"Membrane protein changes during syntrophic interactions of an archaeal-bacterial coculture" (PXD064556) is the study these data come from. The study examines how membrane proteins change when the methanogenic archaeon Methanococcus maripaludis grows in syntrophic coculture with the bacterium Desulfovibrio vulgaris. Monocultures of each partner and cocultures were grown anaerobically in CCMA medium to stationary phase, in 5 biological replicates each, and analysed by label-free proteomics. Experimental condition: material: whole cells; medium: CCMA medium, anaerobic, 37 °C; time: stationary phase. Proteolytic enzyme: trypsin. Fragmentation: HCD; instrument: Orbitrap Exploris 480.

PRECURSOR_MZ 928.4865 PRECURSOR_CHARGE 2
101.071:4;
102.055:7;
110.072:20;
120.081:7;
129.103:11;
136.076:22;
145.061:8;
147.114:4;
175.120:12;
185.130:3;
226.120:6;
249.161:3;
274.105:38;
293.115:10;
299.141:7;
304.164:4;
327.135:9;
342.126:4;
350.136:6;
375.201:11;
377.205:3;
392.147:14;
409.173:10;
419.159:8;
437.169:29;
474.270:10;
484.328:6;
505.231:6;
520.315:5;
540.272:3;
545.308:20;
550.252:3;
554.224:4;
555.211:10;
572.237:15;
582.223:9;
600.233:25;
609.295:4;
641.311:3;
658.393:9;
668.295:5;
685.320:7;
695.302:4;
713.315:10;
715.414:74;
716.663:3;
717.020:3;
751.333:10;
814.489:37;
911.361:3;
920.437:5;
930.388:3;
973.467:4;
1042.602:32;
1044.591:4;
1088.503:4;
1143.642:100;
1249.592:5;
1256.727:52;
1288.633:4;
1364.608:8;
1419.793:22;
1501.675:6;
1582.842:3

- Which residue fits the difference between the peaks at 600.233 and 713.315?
  That is a gap of 113.082, so it matches leucine or isoleucine (L/I) (residue mass 113.084).

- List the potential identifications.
  #1 SGEYYITDLVGLAVAER - very high

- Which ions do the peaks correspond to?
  [(175.120, "y1"), (304.164, "y2"), (375.201, "y3"), (474.270, "y4"), (545.308, "y5"), (658.393, "y6"), (715.414, "y7"), (814.489, "y8"), (1042.602, "y10"), (1143.642, "y11"), (1256.727, "y12"), (1419.793, "y13"), (145.061, "b2"), (274.105, "b3"), (437.169, "b4"), (600.233, "b5"), (713.315, "b6"), (419.159, "b4-H2O"), (582.223, "b5-H2O"), (695.302, "b6-H2O"), (409.173, "a4"), (572.237, "a5"), (685.320, "a6"), (185.130, "internal LA"), (293.115, "internal EY"), (299.141, "internal YY-CO"), (327.135, "internal YY"), (350.136, "internal GEY"), (102.055, "Imm-E"), (136.076, "Imm-Y")]